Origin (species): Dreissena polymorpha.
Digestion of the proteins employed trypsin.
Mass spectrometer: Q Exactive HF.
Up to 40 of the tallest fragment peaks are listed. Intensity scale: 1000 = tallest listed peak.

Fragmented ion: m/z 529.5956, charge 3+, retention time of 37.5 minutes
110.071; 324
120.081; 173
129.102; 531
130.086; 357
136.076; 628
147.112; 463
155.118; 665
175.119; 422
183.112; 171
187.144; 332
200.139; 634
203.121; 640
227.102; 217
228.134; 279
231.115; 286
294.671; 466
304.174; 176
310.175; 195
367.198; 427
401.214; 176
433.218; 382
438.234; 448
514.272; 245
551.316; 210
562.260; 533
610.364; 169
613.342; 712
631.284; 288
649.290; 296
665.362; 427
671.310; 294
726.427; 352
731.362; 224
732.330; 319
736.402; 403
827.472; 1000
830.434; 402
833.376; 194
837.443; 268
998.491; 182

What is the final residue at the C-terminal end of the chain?
The residue is lysine (K).

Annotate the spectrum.
147.112 [y1], 310.175 [y2], 367.198 [y3], 438.234 [y4], 551.316 [y5], 665.362 [y6], 736.402 [y7], 837.443 [y8], 304.174 [b2], 433.218 [b3], 562.260 [b4], 649.290 [b5], 129.102 [y1-18], 130.086 [y1-17], 631.284 [b5-18], 732.330 [b6-18], 833.376 [b7-18], 200.139 [internal-NL-28], 228.134 [internal-NL], 120.081 [immonium F], 136.076 [immonium Y]

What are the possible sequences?
RFEESTTANLAGYK - 0.90

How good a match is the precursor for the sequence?
A theoretical m/z of 529.5985 puts the error at -5.5 ppm.

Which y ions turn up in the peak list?
y1, y2, y3, y4, y5, y6, y7 and y8.